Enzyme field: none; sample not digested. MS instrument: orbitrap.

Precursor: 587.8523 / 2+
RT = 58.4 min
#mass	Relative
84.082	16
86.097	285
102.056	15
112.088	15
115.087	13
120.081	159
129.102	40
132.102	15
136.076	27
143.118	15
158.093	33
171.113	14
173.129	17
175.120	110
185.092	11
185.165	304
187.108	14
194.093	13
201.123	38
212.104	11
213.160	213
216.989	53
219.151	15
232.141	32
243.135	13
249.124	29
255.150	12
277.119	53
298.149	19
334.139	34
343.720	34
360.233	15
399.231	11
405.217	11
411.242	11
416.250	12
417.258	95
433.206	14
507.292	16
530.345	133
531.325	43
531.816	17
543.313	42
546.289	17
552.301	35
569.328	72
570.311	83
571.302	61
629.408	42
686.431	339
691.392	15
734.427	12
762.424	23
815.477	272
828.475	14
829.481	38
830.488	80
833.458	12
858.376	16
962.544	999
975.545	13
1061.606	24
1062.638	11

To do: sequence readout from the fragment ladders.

The neutral mass is 1173.690 Da for the 2+ precursor at m/z 587.8523.

y series (read from the C-terminus; start 19.018, water plus a proton):
y1 175.120: +156.102 = R
y2 232.141: +57.021 = G
y4 417.258: +185.117 = a mass that would fit G + K
y5 530.345: +113.087 = L/I
y6 629.408: +99.063 = V
y7 686.431: +57.023 = G
y9 962.544: +276.113 = a mass that would fit E + F
y10 1061.606: +99.062 = V
Step from the final y ion to the whole peptide (MH+): 113.09 = L/I

b ions, from the N-terminus, starting at a proton (1.007):
b2 213.160: +212.153 = a mass that would fit L/I + V
b3 360.233: +147.073 = F
b5 546.289: +186.056 = a mass that would fit A + D, or E + G
b? 815.477: +269.188 = a mass that would fit L/I + R
Interval from the last b ion to the full peptide (MH+ less H2O): 341.21 = an unresolved gap

The complement of y 686.431 lies 129.04 from b 360.233: E
The complement of y 417.258 lies 57.03 from b 815.477: G
The complement of y 232.141 lies 128.09 from b 815.477: K

The peptide in the match is IVFEGVIGKGR, at 1173.687 Da by calculation. The ladders do not distinguish L from I.

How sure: confident, 99%
Interpreted peaks:
- y1 +R, 175.120
- y2 +G, 232.141
- y4 +GK, 417.258
- y5 +I, 530.345
- y6 +V, 629.408
- y7 +G, 686.431
- y7++, 343.720
- y9 +FE, 962.544
- y10 +V, 1061.606
- b2 +IV, 213.160
- b3 +F, 360.233
- b5 +EG, 546.289
- b8 +VIG, 815.477
- y1-NH3, 158.093
- y8-H2O++, 399.231
- a2, 185.165
- int. IG-CO, 143.118
- int. IG, 171.113
- int. FE-CO, 249.124
- int. FE, 277.119
- int. FEG, 334.139
- int. VFEG, 433.206
- imm. K-NH3, 84.082
- imm. L/I, 86.097
- imm. E, 102.056
- imm. R-NH3, 112.088
- imm. F, 120.081